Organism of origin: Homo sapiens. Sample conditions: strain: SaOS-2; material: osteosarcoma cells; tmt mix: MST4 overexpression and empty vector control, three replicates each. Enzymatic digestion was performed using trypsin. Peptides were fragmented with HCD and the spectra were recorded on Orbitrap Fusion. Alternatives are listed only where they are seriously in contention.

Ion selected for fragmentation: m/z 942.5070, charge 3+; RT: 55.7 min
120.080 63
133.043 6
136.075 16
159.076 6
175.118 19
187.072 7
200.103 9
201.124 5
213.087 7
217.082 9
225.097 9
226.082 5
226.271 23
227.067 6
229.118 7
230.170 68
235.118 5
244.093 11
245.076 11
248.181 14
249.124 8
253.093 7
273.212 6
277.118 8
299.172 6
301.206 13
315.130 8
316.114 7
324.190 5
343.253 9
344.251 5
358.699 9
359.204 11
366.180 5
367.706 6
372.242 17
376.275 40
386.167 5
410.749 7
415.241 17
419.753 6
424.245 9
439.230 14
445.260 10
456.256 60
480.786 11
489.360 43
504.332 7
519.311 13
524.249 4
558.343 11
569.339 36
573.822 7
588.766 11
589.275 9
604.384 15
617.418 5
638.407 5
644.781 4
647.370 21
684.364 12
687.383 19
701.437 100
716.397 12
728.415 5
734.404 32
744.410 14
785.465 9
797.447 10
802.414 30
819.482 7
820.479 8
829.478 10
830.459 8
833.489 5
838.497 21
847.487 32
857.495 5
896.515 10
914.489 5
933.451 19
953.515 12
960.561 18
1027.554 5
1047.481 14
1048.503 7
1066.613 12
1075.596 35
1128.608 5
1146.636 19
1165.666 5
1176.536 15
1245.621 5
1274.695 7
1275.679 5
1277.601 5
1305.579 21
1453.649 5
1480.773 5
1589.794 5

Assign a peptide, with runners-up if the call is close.
[+229.1629]-AAFQSLLDAQADEAVLDHPDLK[+229.1629]
Reliability: 99%
Next best: none

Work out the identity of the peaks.
y1 (376.28); y2 (489.36); y3 (604.38); y4 (701.44); y5 (838.50); y5++ (419.75); y6 (953.52); y7 (1066.61); y8 (1165.67); y11 (1480.77); b1 (301.21); b2 (372.24); b3 (519.31); b4 (647.37); b5 (734.40); b6 (847.49); b7 (960.56); b8 (1075.60); b9 (1146.64); b10 (1274.70); b13 (1589.79); y5-H2O (820.48); y5-H2O++ (410.75); b5-H2O (716.40); b6-H2O (829.48); b6-NH3 (830.46); b9-H2O (1128.61); a1 (273.21); a2 (344.25); DA-CO internal (159.08); DA internal (187.07); AQ internal (200.10); SL internal (201.12); PD internal (213.09); DE-CO internal (217.08); DH-CO internal (225.10); DE-H2O internal (227.07); LD internal (229.12); HP internal (235.12); DE internal (245.08); DH internal (253.09); DAQ internal (315.13); ADE internal (316.11); DAQA internal (386.17); imm. F (120.08); whole tag (230.17)

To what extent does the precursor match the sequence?
Using the theoretical m/z of 942.5077, one obtains an error of -0.7 ppm.

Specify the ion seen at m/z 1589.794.
mz=1589.794; ion=b13; description=the first 13 residues (AAFQSLLDAQADE), charge 1+

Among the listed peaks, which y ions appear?
y1, y2, y3, y4, y5, y6, y7, y8 and y11.

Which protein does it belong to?
COMM domain-containing protein 3 (COMMD3, Q9UBI1), residues 31 to 52.